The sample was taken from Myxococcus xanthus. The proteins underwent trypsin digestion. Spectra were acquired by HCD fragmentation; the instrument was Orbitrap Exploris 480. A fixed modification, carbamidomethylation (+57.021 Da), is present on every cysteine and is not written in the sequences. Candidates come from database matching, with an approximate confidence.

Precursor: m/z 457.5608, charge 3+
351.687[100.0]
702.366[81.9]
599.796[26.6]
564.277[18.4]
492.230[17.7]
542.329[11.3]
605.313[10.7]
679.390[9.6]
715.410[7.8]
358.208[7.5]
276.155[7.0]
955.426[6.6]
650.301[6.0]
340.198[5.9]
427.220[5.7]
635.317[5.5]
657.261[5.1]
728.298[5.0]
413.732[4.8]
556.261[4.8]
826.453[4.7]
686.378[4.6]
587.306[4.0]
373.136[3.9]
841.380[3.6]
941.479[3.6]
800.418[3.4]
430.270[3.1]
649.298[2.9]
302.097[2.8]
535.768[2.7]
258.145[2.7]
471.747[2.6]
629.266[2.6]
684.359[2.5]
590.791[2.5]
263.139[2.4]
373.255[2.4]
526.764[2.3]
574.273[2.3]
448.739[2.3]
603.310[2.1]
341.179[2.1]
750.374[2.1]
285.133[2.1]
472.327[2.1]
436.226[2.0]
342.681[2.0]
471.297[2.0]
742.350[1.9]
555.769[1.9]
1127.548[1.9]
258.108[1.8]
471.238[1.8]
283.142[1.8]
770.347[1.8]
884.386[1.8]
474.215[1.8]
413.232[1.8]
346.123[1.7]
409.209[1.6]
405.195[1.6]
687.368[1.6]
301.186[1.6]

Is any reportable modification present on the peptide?
No modification to report.

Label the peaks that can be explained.
  258.108 internal AGE
  283.142 b4-H2O+
  302.097 internal GED
  340.198 y6++
  341.179 y3-NH3+
  358.208 y3+
  373.136 internal AGED
  413.732 y7++
  471.297 y4+
  526.764 y9-H2O++
  535.768 y9++
  542.329 y5+
  555.769 y10-NH3++
  564.277 y10++
  590.791 y11-H2O++
  599.796 y11++
  635.317 y12++
  679.390 y6+
  826.453 y7+
  941.479 y8+
  1127.548 y10+

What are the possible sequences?
* TAAGEDFHAINPK, almost certain
Further peaks fit a co-eluting peptide: LVPLSEEK [z=2] - y2+ 276.155, y3+ 405.195, y4+ 492.230, y5+ 605.313, y6+ 702.366